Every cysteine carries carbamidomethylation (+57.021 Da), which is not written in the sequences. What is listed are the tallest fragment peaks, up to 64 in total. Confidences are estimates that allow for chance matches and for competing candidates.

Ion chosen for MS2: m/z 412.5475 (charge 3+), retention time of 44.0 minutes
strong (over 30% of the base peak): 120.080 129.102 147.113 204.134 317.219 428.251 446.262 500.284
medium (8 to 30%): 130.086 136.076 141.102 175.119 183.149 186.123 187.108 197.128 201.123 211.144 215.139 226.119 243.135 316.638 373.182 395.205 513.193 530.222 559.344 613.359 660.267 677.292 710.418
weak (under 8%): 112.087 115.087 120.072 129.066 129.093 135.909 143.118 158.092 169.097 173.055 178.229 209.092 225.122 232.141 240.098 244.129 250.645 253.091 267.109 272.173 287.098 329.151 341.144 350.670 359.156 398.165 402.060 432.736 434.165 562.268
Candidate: DKDGNFLELGK - 0.99
Formula: C54H86N14O19
Calculated monoisotopic mass: 1234.6194 Da
Matched intensity: 66%
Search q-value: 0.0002
Protein match: Voltage-dependent calcium channel subunit alpha-2/delta-3 (Cacna2d3, Q9Z1L5)
Position in protein: 140-150
Organism: Mus musculus
Neutral mass: 1234.621 Da
Fragment matches: imm(F) at 120.08; y2 at 204.13; y1-H2O at 129.10; y4-H2O at 428.25; y3 at 317.22; y4 at 446.26; y1 at 147.11; int LE-CO at 215.14; y2-H2O at 186.12; b5 at 530.22; y5 at 559.34; y1-NH3 at 130.09; b6-NH3 at 660.27; b2-H2O at 226.12; b6 at 677.29; b5-NH3 at 513.19; int LE at 243.14; y2-NH3 at 187.11; b3-H2O at 341.14; b2 at 244.13; int DGNF at 434.17; int LE-H2O at 225.12; int DGN at 287.10; b3 at 359.16; b4-H2O at 398.17; int DG at 173.06

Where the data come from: In terms of species, the sample is from Mus musculus. Sample details: strain: C57; material: sensorimotor cortex homogenate; treatment: alpha-synuclein preformed fibrils; time: 3 months post-injection; extract: phosphopeptide enrichment (PolyMAC). Protein cleavage by trypsin. Spectra from Orbitrap Fusion Lumos, fragmentation method HCD.